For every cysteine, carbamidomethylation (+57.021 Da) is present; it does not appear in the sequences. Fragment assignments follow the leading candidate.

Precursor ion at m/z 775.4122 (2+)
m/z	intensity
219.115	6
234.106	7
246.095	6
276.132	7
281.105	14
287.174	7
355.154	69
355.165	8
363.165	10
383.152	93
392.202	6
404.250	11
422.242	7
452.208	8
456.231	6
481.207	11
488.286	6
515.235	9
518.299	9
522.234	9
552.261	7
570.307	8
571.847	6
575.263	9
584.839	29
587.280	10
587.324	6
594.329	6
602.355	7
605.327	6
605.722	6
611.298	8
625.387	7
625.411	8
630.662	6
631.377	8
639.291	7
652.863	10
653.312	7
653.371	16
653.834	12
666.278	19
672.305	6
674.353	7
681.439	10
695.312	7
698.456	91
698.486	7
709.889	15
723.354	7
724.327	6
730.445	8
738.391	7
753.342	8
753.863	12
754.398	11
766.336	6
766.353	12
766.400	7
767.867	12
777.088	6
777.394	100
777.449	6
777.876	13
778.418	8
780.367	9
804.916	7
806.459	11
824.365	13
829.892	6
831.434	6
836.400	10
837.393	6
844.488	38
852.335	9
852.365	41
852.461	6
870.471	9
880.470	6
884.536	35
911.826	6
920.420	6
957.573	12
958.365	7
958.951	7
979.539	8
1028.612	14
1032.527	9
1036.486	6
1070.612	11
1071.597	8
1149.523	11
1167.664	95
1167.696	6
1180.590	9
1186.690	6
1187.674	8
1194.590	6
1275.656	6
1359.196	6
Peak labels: 698.456 is y6+; 884.536 is y7+; 1070.612 is y8+; 1167.664 is y9+; 652.863 is y10++; 709.889 is y12++; 246.095 is b3+; 383.152 is b4+; 666.278 is b6+; 852.365 is b7+; 1149.523 is b10+; 575.263 is b10++; 681.439 is y6-NH3+; 355.154 is a4+; 824.365 is a7+; 766.400 is prec-H2O++; 653.371 is y10++ M+1
Suggested sequence: MGGHPWWPSLIIR
Assignment confidence: 0.99
Chemical formula: C74H108N20O15S
Mass error: +4.8 ppm
Bond coverage: 7 of 12
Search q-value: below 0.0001
Observed mass: 1548.810 Da

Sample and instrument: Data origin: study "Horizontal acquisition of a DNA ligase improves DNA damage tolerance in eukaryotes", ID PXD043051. Origin (species): Adineta vaga. The sample: material: whole animal soluble protein extract. Proteolysis was carried out with trypsin. These spectra were measured on timsTOF Pro.